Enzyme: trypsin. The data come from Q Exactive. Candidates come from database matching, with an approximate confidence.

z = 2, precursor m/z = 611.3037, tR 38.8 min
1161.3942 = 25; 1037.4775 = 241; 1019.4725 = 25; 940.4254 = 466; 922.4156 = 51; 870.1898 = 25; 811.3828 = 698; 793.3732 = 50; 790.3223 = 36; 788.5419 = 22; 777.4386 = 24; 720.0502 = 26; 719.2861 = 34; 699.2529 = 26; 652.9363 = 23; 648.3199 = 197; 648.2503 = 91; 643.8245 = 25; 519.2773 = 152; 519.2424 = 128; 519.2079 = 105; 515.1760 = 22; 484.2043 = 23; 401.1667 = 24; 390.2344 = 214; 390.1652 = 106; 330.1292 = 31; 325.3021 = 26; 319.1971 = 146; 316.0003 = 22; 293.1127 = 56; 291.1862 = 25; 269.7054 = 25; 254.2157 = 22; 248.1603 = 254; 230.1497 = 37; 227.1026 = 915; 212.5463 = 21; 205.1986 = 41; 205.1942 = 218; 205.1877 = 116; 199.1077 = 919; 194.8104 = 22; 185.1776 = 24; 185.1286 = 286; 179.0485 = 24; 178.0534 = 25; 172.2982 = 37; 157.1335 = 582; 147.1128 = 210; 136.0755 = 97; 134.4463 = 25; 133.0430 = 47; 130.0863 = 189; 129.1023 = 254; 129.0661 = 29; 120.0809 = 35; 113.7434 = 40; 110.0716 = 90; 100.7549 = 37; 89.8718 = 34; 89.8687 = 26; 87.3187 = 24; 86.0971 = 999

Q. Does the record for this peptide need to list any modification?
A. No, none.

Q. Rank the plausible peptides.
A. LAPEYEEAATK
Posterior probability: 99%

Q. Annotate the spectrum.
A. 147.1128 is y1, 248.1603 is y2, 319.1971 is y3, 390.2344 is y4, 519.2773 is y5, 648.3199 is y6, 811.3828 is y7, 940.4254 is y8, 1037.4775 is y9, 519.2424 is y9++, 185.1286 is b2, 129.1023 is y1-H2O, 130.0863 is y1-NH3, 230.1497 is y2-H2O, 793.3732 is y7-H2O, 922.4156 is y8-H2O, 1019.4725 is y9-H2O, 157.1335 is a2, 199.1077 is int PE-CO, 227.1026 is int PE, 293.1127 is int EY, 330.1292 is int EEA, 390.1652 is int PEY, 401.1667 is int EEAA, 519.2079 is int PEYE, 648.2503 is int PEYEE, 719.2861 is int PEYEEA, 86.0971 is imm L/I, 136.0755 is imm Y

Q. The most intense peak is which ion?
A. The identity of the m/z 86.0971 peak is imm L/I: the immonium ion of leucine or isoleucine.